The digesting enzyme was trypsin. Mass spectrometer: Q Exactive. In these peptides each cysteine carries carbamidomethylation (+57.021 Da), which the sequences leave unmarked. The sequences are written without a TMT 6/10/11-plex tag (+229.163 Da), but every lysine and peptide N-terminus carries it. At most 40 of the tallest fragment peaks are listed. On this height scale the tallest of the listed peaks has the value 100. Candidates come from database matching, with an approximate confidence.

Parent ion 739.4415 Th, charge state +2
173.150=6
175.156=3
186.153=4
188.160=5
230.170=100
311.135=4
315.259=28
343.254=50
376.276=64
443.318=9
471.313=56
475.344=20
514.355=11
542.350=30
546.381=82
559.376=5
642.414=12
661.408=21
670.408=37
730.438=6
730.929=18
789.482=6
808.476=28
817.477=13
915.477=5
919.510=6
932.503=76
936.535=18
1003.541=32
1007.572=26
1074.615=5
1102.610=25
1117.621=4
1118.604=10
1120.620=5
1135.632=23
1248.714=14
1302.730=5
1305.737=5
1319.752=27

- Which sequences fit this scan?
  LQAQFDAVK
Certainty: confident, 99%

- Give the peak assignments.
  tag ion at 230.170, y3 at 546.381, b6 at 932.503, y1 at 376.276, b2 at 471.313, b1 at 343.254, b4 at 670.408, b7 at 1003.541, b3 at 542.350, a1 at 315.259, y5 at 808.476, y7 at 1007.572, b8 at 1102.610, y8 at 1135.632, y4 at 661.408, y2 at 475.344, y6 at 936.535, precursor-NH3(2+) at 730.929, b5 at 817.477, a4 at 642.414, a3 at 514.355, y8-NH3 at 1118.604, a2 at 443.318, a5 at 789.482, precursor-H2O(2+) at 730.438, y6-NH3 at 919.510, a8 at 1074.615, b6-NH3 at 915.477, y8-H2O at 1117.621

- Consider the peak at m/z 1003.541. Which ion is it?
  m/z 1003.541 is due to b7, that is, the first 7 residues (LQAQFDA), charge 1+.

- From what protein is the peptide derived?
  Pyruvate dehydrogenase E1 component subunit alpha (pdhA, P60089), residues 5 to 13.

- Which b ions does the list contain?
  b1, b2, b3, b4, b5, b6, b7 and b8.